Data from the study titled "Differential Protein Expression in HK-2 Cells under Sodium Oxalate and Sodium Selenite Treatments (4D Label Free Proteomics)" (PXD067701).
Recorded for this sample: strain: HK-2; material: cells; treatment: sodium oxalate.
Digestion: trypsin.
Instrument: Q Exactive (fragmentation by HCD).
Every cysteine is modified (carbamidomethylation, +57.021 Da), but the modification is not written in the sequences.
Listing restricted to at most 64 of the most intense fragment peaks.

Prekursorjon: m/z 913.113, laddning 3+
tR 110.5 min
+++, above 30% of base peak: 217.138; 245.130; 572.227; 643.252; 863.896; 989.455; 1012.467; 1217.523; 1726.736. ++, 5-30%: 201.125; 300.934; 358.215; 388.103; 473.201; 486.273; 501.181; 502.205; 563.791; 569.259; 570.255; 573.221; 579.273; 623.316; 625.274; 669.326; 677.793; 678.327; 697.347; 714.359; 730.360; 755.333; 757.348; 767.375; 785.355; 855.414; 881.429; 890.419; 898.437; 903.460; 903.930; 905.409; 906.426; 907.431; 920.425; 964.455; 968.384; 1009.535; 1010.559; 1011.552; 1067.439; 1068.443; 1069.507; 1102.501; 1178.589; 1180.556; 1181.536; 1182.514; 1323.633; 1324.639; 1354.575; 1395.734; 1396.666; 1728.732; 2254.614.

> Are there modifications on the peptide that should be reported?
Modifications to report: none.

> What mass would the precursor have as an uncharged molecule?
2736.317 Da. Working: subtract the proton mass 1.00728 from the m/z, then multiply by 3.

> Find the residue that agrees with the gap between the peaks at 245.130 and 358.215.
The peaks are 113.085 apart, matching leucine or isoleucine (L/I) with residue mass 113.084.

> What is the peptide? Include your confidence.
* PFIQNNPSIPAGFHDLGFTDFSCR (0.99)

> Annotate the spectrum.
863.896 = y15++, 1726.736 = y15, 245.130 = b2, 1012.467 = y18++, 1217.523 = y10, 569.259 = y4, 1102.501 = y9, 486.273 = b4, 903.460 = b17++, 1181.536 = y21-H2O++, 714.359 = b6, 1069.507 = y19++, 907.431 = p-NH3+++, 898.437 = b8, 1354.575 = y11, 881.429 = b8-NH3, 201.125 = internal SI, 677.793 = y11++, 920.425 = y16++, 358.215 = b3, 625.274 = internal PAGFHD

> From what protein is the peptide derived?
Ras-responsive element-binding protein 1 (RREB1, Q92766), residues 269 to 292.